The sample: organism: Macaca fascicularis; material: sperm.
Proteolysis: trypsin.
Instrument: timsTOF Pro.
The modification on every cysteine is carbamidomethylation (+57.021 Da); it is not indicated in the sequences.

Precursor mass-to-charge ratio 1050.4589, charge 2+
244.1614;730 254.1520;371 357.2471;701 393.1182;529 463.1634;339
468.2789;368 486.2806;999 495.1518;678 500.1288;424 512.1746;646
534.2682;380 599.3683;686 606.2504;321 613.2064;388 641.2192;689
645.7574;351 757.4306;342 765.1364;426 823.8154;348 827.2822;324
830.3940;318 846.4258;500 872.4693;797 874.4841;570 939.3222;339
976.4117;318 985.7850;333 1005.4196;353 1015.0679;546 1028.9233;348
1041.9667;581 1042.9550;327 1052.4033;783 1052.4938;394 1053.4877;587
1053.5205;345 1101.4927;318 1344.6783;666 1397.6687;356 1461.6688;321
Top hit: CSYTEDAQCIDGTIEIPK
Match confidence: confident, 99%
Lower-ranked matches: none close
Modifications: only the fixed ones
Formula: C87H138N22O34S2
Monoisotopic mass: 2098.9187 Da
Precursor mass error: -7.4 ppm
Residues whose order the peaks leave open: C1-T4, Q8-I10, G12-T13, P17-K18
Peak assignments: y2 244.1614, y3 357.2471, b3-H2O 393.1182, y4-H2O 468.2789, y4 486.2806, b4 512.1746, y5 599.3683, b5 641.2192, y7 757.4306, b7 827.2822, y8 872.4693, precursor-NH3^2 1041.9667, y12 1344.6783